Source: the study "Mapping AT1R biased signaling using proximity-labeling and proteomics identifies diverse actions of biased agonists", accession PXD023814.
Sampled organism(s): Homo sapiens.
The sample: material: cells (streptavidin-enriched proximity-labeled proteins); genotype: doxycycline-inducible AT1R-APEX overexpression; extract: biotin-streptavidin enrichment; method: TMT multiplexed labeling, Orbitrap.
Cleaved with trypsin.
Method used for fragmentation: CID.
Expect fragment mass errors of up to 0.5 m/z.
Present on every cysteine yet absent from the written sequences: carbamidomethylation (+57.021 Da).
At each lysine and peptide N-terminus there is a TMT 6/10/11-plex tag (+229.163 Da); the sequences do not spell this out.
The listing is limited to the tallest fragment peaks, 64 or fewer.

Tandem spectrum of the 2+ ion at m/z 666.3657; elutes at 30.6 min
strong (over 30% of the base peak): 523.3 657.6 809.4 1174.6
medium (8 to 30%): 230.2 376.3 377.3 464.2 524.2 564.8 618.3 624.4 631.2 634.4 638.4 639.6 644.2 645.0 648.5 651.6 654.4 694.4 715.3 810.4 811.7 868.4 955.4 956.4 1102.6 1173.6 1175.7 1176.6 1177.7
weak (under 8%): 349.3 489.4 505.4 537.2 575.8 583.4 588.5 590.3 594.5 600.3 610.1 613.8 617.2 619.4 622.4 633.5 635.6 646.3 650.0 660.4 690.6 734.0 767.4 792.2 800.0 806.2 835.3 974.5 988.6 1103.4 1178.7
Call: FSTEDFK
Confidence in the match: confident, 99%
PTMs: only the fixed ones
Monoisotopic mass: 1330.7175 Da
Error: -0.5 ppm
Cleavages seen: 6 of 6
Protein: Autophagy-related protein 2 homolog B (ATG2B, Q96BY7)
Location: 555-561
Measured neutral mass: 1330.717 Da
Order not fixed by the main ion series: none
Marked peaks: [(349.3, "a1"), (376.3, "y1"), (464.2, "b2"), (505.4, "y2-H2O"), (523.3, "y2"), (524.2, "y2 isotope"), (638.4, "y3"), (657.6, "precursor-H2O^2"), (694.4, "b4"), (767.4, "y4"), (809.4, "b5"), (810.4, "b5 isotope"), (868.4, "y5"), (955.4, "y6")]